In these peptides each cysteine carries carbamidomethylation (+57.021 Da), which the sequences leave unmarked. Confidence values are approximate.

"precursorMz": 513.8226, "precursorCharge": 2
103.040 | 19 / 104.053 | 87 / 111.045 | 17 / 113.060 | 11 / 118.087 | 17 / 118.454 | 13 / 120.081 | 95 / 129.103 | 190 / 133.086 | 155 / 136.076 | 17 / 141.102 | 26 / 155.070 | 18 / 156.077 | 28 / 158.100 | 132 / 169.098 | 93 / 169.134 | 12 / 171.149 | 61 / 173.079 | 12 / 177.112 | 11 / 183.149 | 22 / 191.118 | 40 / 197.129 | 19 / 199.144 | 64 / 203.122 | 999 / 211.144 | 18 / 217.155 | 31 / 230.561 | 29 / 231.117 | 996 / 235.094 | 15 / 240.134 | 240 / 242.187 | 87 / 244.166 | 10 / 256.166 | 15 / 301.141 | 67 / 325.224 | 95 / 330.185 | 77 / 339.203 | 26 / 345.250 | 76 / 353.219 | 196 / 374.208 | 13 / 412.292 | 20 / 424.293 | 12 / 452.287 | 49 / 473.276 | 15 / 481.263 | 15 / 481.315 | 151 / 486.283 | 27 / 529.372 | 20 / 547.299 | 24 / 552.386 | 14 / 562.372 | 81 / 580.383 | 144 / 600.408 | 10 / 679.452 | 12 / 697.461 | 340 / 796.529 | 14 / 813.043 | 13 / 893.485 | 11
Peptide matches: {"MVVPAALKVV": 0.99}
Molecular formula: C48H87N11O11S | Monoisotopic mass: 1025.6307 Da | Matched intensity: 73% | Order not shown by the fragments: M1-V2, A6-L7
Ions assigned: 203.12 = a2 | 231.12 = b2 | 697.46 = y7 | 240.13 = int PAA | 353.22 = int PAAL | 481.32 = int PAALK | 580.38 = int PAALKV | 169.10 = int PA | 104.05 = imm. M | 242.19 = int LK | 330.19 = b3 | 345.25 = y3 | 199.14 = y2-18 | 217.16 = y2 | 339.20 = int VPAA | 141.10 = int PA-28 | 529.37 = y5 | 412.29 = int ALKV | 197.13 = int VP | 118.09 = y1 | 256.17 = int AAL | 796.53 = y8 | 169.13 = int VP-28 | 600.41 = y6

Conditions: Biological source: Mus musculus. The digesting enzyme was trypsin. The instrument was Q Exactive HF. The peak lists were processed by MaxQuant, which moves fragments of known charge to their 1+ m/z.